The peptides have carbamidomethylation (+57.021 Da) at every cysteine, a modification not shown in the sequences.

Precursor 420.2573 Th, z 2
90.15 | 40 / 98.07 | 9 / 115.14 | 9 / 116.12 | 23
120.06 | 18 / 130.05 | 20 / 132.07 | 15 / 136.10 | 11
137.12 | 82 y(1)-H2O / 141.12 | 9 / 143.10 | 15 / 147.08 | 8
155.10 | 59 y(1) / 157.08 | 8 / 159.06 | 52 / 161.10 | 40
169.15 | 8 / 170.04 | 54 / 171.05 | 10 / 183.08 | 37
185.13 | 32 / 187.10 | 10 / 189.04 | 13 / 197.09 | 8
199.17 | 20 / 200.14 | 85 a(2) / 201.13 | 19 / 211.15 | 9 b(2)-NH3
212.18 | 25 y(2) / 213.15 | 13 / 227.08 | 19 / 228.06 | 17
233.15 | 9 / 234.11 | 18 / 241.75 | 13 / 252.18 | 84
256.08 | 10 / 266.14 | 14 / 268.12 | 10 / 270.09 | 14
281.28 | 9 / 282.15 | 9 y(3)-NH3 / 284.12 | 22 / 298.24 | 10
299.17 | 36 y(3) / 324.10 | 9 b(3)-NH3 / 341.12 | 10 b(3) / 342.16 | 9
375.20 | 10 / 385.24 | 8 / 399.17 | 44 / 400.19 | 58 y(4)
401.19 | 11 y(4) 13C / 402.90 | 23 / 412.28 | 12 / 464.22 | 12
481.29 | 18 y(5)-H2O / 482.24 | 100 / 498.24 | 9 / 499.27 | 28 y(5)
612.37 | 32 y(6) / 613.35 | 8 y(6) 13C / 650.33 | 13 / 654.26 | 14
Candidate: NLLVTSGK(+8) (0.99)
Mods: a heavy SILAC label on K8 | Chemical formula: C30[13C]6H66N8[15N]2O12 | Monoisotopic mass: 838.5004 Da | Precursor mass error: -0.4 ppm | Cleavages seen: 6 of 7 | Source protein: WD repeat-containing protein 3 (WDR3, Q9UNX4) | Position in protein: 162-169 | Observed mass: 838.500 Da

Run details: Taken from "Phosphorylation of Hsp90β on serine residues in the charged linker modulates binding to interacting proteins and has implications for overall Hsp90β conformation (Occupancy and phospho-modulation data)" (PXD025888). Organism of origin: Homo sapiens. These spectra were measured on Orbitrap Fusion. MS2 resolution: low (0.5 m/z tolerance).